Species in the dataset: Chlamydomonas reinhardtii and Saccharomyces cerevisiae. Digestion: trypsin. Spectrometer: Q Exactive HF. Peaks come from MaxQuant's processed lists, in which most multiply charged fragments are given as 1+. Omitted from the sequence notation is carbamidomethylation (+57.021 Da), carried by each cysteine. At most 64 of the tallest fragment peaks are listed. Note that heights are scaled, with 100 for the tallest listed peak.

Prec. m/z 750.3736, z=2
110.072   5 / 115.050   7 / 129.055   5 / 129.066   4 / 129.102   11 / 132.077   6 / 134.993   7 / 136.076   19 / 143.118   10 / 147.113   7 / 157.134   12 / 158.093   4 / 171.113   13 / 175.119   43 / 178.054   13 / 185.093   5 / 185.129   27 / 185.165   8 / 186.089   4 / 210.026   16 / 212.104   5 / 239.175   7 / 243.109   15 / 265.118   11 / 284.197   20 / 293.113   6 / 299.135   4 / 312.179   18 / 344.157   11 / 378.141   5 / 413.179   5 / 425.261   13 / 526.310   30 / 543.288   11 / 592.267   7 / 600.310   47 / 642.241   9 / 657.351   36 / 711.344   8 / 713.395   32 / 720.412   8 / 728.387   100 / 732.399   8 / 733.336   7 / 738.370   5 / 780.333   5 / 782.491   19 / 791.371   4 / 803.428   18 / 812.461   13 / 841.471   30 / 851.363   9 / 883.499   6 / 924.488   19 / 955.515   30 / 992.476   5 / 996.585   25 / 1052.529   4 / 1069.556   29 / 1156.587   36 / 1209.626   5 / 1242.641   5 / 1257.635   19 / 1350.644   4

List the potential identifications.
#1 GGQTSNNIAMTLHR | confident, 99%

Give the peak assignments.
mz,ion
728.39,y6+
175.12,y1+
1156.59,y10+
657.35,y5+
526.31,y4+
841.47,y7+
955.52,y8+
1069.56,y9+
185.13,internal IA
1257.64,y11+
312.18,y2+
243.11,b3+
425.26,y3+
157.13,internal IA-CO
344.16,b4+
115.05,b2+
110.07,H immonium
413.18,b5-H2O+
186.09,internal GQ
1052.53,y9-NH3+
158.09,y1-NH3+

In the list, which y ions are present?
y1, y2, y3, y4, y5, y6, y7, y8, y9, y10 and y11.

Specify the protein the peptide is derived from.
Multifunctional protein URA2 (URA2, P07259, Saccharomyces cerevisiae), residues 1063 to 1076.

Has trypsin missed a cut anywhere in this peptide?
Missed cleavages: none.

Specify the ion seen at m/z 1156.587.
The ion y10+ gives the peak at m/z 1156.587; it corresponds to the last 10 residues (SNNIAMTLHR), charge 1+.